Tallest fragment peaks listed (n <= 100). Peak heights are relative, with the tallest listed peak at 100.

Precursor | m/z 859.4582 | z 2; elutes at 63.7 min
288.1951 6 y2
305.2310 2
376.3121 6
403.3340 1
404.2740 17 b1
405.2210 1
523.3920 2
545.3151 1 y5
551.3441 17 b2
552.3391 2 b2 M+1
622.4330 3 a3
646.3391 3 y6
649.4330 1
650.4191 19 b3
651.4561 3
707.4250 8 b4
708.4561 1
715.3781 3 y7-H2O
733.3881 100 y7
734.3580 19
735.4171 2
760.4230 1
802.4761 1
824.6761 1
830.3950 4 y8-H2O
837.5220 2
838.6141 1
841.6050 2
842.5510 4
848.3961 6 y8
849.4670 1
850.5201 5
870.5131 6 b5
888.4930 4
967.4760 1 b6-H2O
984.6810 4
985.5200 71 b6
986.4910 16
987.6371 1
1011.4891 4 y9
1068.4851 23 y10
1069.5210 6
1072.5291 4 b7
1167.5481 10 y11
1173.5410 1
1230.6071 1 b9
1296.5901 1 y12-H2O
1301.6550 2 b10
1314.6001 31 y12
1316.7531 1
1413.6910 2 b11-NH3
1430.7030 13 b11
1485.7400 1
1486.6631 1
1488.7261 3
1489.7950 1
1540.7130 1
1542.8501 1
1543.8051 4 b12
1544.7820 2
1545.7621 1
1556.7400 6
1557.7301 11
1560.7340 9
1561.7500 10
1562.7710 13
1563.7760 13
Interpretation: (tmtpro)-VFVGYN(deam)STGAELR
ID confidence: very strong, 99%
Modifications: a TMTpro tag on the N-terminus and deamidation on N6
Elemental formula: C71[13C]7H121N17[15N]2O24
Calculated mass: 1716.9007 Da
Matched intensity: 69%
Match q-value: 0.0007
Precursor neutral mass: 1716.902 Da

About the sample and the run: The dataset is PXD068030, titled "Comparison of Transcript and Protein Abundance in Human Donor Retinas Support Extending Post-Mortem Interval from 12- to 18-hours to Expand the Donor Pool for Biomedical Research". The sample is from Homo sapiens. Experimental condition: material: retina (macular punch inferior to fovea); mixed in multiplex: post-mortem interval 12 h and 18 h, 7 donors; fraction: high pH fraction 23% acetonitrile. The sample was digested using trypsin. The measurements used Orbitrap Eclipse as the mass spectrometer and CID for fragmentation.